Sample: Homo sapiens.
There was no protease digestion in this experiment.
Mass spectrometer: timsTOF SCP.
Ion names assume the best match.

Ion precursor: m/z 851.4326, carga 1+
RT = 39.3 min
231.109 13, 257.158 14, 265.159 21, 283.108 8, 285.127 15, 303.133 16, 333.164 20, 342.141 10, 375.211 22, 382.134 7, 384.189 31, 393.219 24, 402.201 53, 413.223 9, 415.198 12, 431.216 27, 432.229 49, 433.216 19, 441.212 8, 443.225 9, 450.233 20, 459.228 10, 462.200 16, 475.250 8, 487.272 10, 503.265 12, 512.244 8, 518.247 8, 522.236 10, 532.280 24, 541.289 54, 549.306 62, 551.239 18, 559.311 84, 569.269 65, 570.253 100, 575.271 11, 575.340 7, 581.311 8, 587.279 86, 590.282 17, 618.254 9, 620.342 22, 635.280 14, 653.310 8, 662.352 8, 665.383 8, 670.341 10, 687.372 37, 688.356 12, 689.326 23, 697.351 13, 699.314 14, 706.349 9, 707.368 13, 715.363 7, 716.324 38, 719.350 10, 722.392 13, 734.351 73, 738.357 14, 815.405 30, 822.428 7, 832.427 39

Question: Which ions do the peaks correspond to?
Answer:
265.16: y2 +FV
393.22: y3 +Q
450.23: y4 +G
549.31: y5 +V
620.34: y6 +A
707.37: y7 +S
303.13: b4
402.20: b5 +V
459.23: b6 +G
587.28: b7 +Q
734.35: b8 +F
375.21: y3-H2O
432.23: y4-H2O
433.22: y4-NH3
532.28: y5-NH3
285.13: b4-H2O
384.19: b5-H2O
441.21: b6-H2O
569.27: b7-H2O
570.25: b7-NH3
716.32: b8-H2O
706.35: a8

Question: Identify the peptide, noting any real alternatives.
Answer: GSSAVGQFV [0.99]

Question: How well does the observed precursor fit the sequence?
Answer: Since the calculated m/z is 851.4258, the error works out to +8.0 ppm.